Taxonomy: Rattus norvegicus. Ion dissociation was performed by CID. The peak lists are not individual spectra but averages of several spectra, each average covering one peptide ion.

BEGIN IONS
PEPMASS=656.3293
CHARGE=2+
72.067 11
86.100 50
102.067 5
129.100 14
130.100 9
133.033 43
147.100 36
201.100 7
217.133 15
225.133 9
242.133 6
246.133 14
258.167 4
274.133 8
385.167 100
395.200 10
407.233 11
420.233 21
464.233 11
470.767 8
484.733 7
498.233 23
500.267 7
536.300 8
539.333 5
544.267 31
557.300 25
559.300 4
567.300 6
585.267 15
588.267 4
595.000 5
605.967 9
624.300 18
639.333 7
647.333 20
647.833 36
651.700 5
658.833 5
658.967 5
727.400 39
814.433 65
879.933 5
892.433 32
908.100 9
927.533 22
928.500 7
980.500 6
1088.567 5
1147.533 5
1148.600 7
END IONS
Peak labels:
  420.233 y(3)
  557.300 y(4)
  727.400 y(6)
  814.433 y(7)
  927.533 y(8)
  544.267 y(9)²⁺
  225.133 b(2)
  385.167 b(3)
  498.233 b(4)
  585.267 b(5)
  892.433 b(8)
  624.300 b(6)-H2O
  1147.533 b(10)-H2O
  647.333 prec-H2O²⁺
  647.833 prec-NH3²⁺
  86.100 L/I immonium
Candidate peptides:
  Q[Gln->pyro-Glu]IC[Carbamidomethyl]LSGLHSWK	99%
Modified residues: cyclisation to pyroglutamate on Q1 and carbamidomethylation on C3 | Elemental formula: C59H90N16O16S | Stretches of unproven order: Q1-I2, G6-L7, S9-K11